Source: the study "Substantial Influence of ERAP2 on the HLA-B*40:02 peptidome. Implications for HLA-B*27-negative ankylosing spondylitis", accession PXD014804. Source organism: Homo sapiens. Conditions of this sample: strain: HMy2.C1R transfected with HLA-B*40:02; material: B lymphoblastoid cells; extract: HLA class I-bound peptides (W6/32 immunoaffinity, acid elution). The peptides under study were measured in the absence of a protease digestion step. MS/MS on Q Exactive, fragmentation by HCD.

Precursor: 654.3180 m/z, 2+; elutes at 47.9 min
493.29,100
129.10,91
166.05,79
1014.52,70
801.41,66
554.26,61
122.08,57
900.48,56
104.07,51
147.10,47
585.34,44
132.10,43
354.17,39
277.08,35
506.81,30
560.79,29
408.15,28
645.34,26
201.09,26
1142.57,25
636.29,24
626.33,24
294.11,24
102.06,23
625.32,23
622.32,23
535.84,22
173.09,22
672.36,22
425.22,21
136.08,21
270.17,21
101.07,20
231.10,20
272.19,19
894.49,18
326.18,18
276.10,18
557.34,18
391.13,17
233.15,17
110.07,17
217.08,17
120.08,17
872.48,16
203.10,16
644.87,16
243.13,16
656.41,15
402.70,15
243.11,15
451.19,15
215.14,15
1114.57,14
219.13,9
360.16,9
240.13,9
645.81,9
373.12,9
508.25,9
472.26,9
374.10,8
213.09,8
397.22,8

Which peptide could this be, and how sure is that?
RDISISEVNQM[Oxidation], 0.99

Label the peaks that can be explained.
ion	m/z
y1	166.05
b9	1014.52
b7	801.41
b8	900.48
b5	585.34
y2-NH3	277.08
y3	408.15
b10	1142.57
y2	294.11
immonium E	102.06
prec-CH4SO²⁺	622.32
b6	672.36
immonium Q	101.07
y2-H2O	276.10
a5	557.34
y3-NH3	391.13
a8	872.48
b4	472.26

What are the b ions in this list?
b4, b5, b6, b7, b8, b9 and b10.

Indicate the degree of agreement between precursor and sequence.
The theoretical m/z is 654.3166, which gives an error of +2.1 ppm.

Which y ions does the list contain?
y1, y2 and y3.